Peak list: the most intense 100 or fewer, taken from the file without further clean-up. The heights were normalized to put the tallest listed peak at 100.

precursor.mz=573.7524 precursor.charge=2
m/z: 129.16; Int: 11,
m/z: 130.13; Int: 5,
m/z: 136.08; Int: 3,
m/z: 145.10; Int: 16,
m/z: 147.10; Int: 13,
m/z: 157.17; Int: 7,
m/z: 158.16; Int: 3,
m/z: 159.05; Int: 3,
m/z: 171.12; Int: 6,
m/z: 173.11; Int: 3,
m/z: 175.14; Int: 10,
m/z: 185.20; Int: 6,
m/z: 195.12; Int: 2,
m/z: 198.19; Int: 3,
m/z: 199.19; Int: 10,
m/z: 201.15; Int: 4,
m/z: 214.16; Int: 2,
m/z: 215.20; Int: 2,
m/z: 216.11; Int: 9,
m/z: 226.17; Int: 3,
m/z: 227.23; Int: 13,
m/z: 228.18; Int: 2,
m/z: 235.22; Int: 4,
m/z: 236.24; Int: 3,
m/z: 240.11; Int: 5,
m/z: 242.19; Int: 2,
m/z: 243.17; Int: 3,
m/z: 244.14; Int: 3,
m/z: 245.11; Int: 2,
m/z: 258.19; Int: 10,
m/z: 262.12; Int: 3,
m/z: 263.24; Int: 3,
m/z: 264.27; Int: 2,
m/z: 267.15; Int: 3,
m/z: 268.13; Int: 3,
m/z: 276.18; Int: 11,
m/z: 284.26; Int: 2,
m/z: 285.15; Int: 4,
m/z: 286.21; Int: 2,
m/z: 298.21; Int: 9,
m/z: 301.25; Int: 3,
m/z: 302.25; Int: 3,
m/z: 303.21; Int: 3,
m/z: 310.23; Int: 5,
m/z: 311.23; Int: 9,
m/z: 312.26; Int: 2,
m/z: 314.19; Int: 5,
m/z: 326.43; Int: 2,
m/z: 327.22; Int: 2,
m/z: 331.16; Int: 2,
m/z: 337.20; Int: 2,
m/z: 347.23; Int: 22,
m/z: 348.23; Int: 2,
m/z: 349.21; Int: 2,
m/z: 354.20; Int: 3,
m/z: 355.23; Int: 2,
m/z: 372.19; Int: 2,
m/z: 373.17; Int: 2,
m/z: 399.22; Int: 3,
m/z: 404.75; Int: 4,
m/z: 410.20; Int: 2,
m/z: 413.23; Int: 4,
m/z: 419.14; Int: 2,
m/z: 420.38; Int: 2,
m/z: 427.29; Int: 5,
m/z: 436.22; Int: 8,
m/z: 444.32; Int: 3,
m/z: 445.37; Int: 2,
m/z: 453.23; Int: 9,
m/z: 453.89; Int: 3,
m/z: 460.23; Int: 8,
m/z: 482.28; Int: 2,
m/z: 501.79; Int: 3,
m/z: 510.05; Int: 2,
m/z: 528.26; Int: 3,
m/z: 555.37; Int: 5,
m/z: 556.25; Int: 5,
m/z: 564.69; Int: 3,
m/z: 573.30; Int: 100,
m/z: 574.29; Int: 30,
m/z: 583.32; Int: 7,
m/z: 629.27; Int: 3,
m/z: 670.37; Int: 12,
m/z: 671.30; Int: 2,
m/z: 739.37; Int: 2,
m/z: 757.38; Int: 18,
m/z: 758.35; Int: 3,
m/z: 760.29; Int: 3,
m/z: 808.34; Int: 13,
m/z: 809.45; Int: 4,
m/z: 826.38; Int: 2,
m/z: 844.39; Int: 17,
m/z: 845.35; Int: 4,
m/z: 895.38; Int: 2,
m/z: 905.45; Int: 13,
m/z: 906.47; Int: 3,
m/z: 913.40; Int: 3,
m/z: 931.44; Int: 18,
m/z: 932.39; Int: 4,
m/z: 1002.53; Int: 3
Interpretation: SGASSSSFSSSR, 0.99
Mods: none
Monoisotopic mass: 1145.4949 Da
Precursor error: -4.0 ppm
Matched intensity: 28%
Bond coverage: 10 of 11
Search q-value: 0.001
Protein match: ATP-dependent RNA helicase DDX3X (DDX3X, O00571)
Species: Homo sapiens
Cleavage: one end was not made by the enzyme
Marked peaks: 175.14 y1; 262.12 y2; 349.21 y3; 436.22 y4; 583.32 y5; 670.37 y6; 757.38 y7; 844.39 y8; 931.44 y9; 1002.53 y10; 501.79 y10++; 145.10 b2; 216.11 b3; 303.21 b4; 157.17 y1-H2O; 244.14 y2-H2O; 331.16 y3-H2O; 739.37 y7-H2O; 826.38 y8-H2O; 913.40 y9-H2O; 198.19 b3-H2O; 285.15 b4-H2O; 372.19 b5-H2O; 564.69 parent-H2O++; 671.30 y6 iso1; 758.35 y7 iso1; 845.35 y8 iso1; 932.39 y9 iso1

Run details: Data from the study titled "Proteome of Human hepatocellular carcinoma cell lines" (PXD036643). The sample was prepared from Homo sapiens. Conditions of this sample: run type: fraction series; strain: HCCLM3; material: cultured cells; health: hepatocellular carcinoma; medium: DMEM with 10% fetal bovine serum; extract: whole-cell lysate tryptic peptides, high-pH reversed-phase fractionated; fraction: 1. Protease used: trypsin. MS/MS on Q Exactive HF, fragmentation by HCD. MS2 resolution: low (0.5 m/z tolerance).